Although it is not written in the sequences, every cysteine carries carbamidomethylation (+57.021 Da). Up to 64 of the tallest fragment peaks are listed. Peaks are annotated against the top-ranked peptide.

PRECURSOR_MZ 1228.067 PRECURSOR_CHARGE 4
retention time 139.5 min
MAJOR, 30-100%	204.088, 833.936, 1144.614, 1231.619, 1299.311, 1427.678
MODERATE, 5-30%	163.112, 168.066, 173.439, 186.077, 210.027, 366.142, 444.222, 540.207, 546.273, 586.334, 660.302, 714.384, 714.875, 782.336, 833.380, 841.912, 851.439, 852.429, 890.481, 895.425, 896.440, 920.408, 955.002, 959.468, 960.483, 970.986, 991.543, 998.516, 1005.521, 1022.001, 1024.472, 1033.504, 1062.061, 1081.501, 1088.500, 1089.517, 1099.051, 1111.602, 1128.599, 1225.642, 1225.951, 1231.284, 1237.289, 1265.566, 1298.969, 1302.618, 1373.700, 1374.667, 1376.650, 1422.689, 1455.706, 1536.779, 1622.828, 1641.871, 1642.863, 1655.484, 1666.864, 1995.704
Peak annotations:
168.066 HexNAc-2H2O
186.077 HexNAc-H2O
204.088 HexNAc
366.142 HexHexNAc
540.207 b5
782.336 b7
833.936 y14^2
841.912 b15^2
890.481 y15^2
895.425 b8
955.002 y16^2
1005.521 y17^2
1024.472 b9
1062.061 y18^2
1081.501 b10
1128.599 y9
1231.284 Y0^3
1231.619 Y0^3+i
1298.969 Y1^3
1299.311 Y1^3+i
1666.864 y14
What it could be:
1. ADTHDEILEGLNFN[Glycan:HexNAc2Hex5]LTEIPEAQIHEGFQELLR at M+1 | strong
Calculated mass: 4907.2394 Da
Explained intensity: 47%
Cleavages seen: 11 of 31
Protein: Alpha-1-antitrypsin (SERPINA1, P01009)
Location: 94-125
Residues the ladder does not order: A1-D5, E6-I7, L11-N14, P19-I23, H24-R32

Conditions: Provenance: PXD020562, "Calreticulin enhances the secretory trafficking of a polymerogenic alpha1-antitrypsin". The biological source of the sample is Homo sapiens. Sample details: strain: Huh7.5; material: hepatoma cells; treatment: transfected with eYFP-ATZ; extract: GFP-Trap pull-down of eYFP-ATZ. Peptides were generated by digestion with trypsin. The experiment used HCD for fragmentation.